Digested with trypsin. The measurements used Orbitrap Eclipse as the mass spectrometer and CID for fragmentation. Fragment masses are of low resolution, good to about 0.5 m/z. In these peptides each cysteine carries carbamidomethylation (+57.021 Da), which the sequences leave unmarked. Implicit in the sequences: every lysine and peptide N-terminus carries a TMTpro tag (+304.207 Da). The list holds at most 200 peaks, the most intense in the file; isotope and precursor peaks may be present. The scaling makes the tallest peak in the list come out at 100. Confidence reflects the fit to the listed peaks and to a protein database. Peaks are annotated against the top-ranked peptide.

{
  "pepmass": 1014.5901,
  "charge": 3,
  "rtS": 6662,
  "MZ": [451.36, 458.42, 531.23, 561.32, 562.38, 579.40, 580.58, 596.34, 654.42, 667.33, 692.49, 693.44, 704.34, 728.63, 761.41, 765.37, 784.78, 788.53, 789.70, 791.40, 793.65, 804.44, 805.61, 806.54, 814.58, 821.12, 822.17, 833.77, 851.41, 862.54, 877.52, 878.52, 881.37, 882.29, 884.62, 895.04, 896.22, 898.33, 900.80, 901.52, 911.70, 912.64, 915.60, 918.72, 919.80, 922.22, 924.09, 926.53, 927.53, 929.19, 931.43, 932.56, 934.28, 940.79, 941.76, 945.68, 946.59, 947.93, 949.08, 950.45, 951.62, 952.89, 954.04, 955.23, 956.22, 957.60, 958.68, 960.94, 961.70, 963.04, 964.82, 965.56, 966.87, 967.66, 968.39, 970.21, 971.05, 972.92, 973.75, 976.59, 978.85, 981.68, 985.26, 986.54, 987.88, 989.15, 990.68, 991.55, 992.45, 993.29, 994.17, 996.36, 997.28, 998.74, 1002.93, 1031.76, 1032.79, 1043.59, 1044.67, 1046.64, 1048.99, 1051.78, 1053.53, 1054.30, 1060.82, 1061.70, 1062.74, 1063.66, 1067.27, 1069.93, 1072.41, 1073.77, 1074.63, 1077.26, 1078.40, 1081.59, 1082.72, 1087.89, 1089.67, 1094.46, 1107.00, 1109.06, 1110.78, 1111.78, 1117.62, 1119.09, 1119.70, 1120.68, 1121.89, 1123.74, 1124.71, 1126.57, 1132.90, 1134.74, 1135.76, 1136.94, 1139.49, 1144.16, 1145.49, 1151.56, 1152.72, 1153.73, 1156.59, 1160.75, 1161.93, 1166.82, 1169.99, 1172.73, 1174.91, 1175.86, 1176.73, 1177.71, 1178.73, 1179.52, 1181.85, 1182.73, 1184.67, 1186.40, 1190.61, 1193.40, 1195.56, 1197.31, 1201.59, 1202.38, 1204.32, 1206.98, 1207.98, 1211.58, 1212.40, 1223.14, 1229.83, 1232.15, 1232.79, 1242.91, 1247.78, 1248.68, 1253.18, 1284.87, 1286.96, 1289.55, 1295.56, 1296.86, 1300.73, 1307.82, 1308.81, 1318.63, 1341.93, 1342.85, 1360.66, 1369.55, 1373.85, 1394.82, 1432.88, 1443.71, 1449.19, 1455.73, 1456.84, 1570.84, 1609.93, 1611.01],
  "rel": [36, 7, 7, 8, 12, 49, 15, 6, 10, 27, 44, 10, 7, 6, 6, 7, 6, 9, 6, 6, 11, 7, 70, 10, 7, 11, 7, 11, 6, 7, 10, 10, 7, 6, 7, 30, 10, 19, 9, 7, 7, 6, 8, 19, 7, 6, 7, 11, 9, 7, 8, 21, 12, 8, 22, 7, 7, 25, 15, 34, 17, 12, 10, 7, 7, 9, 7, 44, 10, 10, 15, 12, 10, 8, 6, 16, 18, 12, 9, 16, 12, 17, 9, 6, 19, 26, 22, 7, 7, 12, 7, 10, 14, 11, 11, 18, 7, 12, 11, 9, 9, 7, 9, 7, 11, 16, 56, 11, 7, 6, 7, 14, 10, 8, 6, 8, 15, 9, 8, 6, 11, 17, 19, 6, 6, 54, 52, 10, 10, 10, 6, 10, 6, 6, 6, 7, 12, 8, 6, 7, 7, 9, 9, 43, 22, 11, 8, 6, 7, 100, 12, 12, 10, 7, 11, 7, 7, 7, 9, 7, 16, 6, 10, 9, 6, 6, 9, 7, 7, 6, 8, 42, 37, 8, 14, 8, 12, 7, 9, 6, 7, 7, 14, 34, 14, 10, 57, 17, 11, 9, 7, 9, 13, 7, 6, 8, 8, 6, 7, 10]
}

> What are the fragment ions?
451.36	y1 +K
579.40	y2 +Q
692.49	y3 +L
805.61	y4 +L
918.72	y5 +I
1031.76	y6 +L
1247.78	y8 +SE
1432.88	y10 +GQ
596.34	b2 +QY
667.33	b3 +A
877.52	b5 +PL
990.68	b6 +L
1061.70	b7 +A
1307.82	b9 +VF
1394.82	b10 +S
1609.93	b12 +SQ
1062.74	b17^2+
1119.09	b18^2+ +I
1175.86	b19^2+ +L
1232.15	b20^2+ +L
562.38	y2-NH3
788.53	y4-NH3
1229.83	y8-H2O
941.76	y14^2+ or b15^2+
1160.75	y7 or b8
580.58	y2 isotope
693.44	y3 isotope
806.54	y4 isotope
919.80	y5 isotope
991.55	b6 isotope
1032.79	y6 isotope
1248.68	y8 isotope
1308.81	b9 isotope

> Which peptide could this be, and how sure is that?
QYAPLLAVFSSQGQSELILLQK
Probability: 0.99
Alternatives: n/a

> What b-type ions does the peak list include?
b2, b3, b5, b6, b7, b9, b10, b12, b17, b18, b19 and b20.

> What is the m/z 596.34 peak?
The annotation at m/z 596.34 is b2, which stands for the first 2 residues (QY), charge 1+.

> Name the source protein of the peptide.
eIF5-mimic protein 1 (BZW2, Q9Y6E2), residues 324 to 345.

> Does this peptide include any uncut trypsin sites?
No site was missed.